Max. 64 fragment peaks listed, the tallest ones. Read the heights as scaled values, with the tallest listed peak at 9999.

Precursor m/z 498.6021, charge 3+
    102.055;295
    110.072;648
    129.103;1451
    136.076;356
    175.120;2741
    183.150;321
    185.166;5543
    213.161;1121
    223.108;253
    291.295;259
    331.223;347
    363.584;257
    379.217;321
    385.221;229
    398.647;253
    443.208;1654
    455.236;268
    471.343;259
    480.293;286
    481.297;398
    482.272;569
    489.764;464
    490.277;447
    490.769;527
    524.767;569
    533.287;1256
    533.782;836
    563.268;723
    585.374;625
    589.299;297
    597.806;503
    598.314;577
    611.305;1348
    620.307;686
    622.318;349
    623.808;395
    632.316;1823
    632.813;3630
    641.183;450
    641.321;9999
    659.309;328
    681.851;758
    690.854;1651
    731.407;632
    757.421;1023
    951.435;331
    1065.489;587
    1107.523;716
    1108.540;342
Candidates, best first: {"LVSEGSAAYRERR": "99%"}
Elemental formula: C62H104N22O21 | Error: +6.6 ppm | Matched intensity: 62% | Species: Acididesulfobacillus acetoxydans | Neutral mass: 1492.784 Da | Stretches of unproven order: G5-E11
Ion assignments:
102.055	Imm-E
136.076	Imm-Y
175.120	y1
185.166	a2
213.161	b2
331.223	y2
524.767	y9-NH3^2+
533.287	y9^2+
589.299	y10-NH3^2+
597.806	y10^2+
632.316	y11-H2O^2+
632.813	y11-NH3^2+
641.321	y11^2+
681.851	y12-H2O^2+
690.854	y12^2+

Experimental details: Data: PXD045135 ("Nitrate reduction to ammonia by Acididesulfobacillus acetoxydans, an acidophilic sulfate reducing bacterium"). Taxonomy: Acididesulfobacillus acetoxydans. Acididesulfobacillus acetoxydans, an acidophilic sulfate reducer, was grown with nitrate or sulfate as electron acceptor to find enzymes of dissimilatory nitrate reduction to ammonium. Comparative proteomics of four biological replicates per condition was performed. The peptides come from proteins digested with trypsin. Fragmentation was carried out by HCD, with Orbitrap Exploris 480 as the instrument.